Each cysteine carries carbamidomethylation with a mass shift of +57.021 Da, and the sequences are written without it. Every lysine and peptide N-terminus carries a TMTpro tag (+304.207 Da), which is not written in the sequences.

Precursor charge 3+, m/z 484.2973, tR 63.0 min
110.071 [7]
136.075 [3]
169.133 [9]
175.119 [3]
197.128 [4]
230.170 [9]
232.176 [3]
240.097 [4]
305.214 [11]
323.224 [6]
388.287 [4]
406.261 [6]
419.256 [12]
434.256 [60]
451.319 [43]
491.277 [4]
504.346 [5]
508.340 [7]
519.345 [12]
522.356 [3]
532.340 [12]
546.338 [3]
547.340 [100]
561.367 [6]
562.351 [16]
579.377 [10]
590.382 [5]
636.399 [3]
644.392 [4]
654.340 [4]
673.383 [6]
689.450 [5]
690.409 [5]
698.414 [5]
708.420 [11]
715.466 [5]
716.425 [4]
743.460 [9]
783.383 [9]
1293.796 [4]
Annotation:
169.133: internal-PV-28
197.128: internal-PV
305.214: cleaved tag
406.261: a1
434.256: b1
451.319: y1
519.345: a2
547.340: b2
561.367: y2-18
562.351: y2-17
579.377: y2
644.392: b3
690.409: y3-18
708.420: y3
715.466: a4
743.460: b4
Ranked matches:
1) EIPVEQK, 0.99
Elemental formula: C53[13C]14H113N11[15N]4O19
Explained intensity: 71%
Cleavages seen: 6 of 6
Protein's organism: Mus musculus
Observed mass: 1449.870 Da

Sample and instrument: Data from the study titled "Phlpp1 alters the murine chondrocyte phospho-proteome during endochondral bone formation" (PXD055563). Source species: Mus musculus. Sample conditions: material: chondrocytes; extract: total protein (unenriched); fraction: 11. For digestion, trypsin was used. Tandem mass spectra were obtained on Orbitrap Fusion Lumos.